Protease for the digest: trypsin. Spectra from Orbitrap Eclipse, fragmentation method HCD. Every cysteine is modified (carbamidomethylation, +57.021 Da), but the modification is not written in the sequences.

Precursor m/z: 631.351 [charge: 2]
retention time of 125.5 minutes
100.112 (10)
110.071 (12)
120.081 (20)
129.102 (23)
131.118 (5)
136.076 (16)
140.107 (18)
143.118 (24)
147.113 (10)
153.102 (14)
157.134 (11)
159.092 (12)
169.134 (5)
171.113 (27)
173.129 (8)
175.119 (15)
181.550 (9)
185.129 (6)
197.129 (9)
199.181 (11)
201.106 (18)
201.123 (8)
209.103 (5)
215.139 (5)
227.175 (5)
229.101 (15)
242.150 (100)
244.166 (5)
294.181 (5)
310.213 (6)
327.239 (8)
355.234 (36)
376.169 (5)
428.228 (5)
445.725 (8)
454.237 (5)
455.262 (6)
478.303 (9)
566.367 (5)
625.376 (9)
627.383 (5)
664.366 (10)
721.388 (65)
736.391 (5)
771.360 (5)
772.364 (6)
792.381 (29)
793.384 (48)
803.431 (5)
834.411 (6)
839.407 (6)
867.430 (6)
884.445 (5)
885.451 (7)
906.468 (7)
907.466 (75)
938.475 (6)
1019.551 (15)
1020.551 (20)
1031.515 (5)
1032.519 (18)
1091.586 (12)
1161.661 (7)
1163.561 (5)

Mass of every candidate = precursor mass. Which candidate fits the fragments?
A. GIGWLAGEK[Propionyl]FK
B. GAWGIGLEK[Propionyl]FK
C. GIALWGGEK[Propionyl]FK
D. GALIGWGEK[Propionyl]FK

C = GIALWGGEK[Propionyl]FK.

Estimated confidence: 0.90
Assignments:
  147.113 y(1)
  294.181 y(2)
  478.303 y(3)
  664.366 y(5)
  721.388 y(6)
  907.466 y(7)
  454.237 y(7) 2+
  1020.551 y(8)
  1091.586 y(9)
  171.113 b(2)
  242.150 b(3)
  355.234 b(4)
  129.102 y(1)-H2O
  445.725 y(7)-NH3 2+
  153.102 b(2)-H2O
  143.118 a(2)
  327.239 a(4)
  157.134 internal-IA-CO
  185.129 internal-IA
  428.228 internal-ALWG
  120.081 imm F
  159.092 imm W